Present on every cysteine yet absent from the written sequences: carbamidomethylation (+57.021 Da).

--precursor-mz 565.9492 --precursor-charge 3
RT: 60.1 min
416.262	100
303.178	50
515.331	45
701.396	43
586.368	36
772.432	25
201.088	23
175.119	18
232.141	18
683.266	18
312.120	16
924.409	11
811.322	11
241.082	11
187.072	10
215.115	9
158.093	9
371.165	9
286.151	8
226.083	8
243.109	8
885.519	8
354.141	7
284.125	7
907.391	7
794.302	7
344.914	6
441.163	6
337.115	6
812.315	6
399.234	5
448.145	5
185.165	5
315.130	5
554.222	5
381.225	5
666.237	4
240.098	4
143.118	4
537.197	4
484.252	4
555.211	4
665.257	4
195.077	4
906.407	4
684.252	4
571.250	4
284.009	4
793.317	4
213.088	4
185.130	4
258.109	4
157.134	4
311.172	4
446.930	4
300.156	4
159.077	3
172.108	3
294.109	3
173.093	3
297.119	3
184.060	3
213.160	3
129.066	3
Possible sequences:
* [-17.0265]-QEAENQQLADAVLAGR (prob. 99%)
Error: +2.0 ppm | Cleavages seen: 14 of 15 | Protein match: Polyamine-modulated factor 1 (PMF1, Q6P1K2) | Species: Homo sapiens | Residues the ladder does not order: Q1-E2
Peak labels:
- 129.066: AG internal
- 157.134: LA-CO internal
- 158.093: y1-NH3
- 159.077: AD-CO internal
- 173.093: EA-CO internal
- 175.119: y1
- 185.130: LA internal
- 185.165: VL-CO internal
- 187.072: AD internal
- 201.088: EA internal
- 213.088: a2
- 213.160: VL internal
- 215.115: y2-NH3
- 232.141: y2
- 241.082: b2
- 243.109: NQ internal
- 258.109: ADA internal
- 284.125: a3
- 286.151: y3-NH3
- 294.109: b3-H2O
- 297.119: AEN-H2O internal
- 300.156: LAD internal
- 303.178: y3
- 312.120: b3
- 315.130: AEN internal
- 371.165: NQQ internal
- 399.234: y4-NH3
- 416.262: y4
- 441.163: b4
- 484.252: NQQL internal
- 515.331: y5
- 537.197: b5-H2O
- 555.211: b5
- 586.368: y6
- 665.257: b6-H2O
- 666.237: b6-NH3
- 683.266: b6
- 701.396: y7
- 772.432: y8
- 793.317: b7-H2O
- 794.302: b7-NH3
- 811.322: b7
- 885.519: y9
- 924.409: b8

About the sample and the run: Sample species: Homo sapiens. The digest was prepared with trypsin. The fragments were produced by HCD.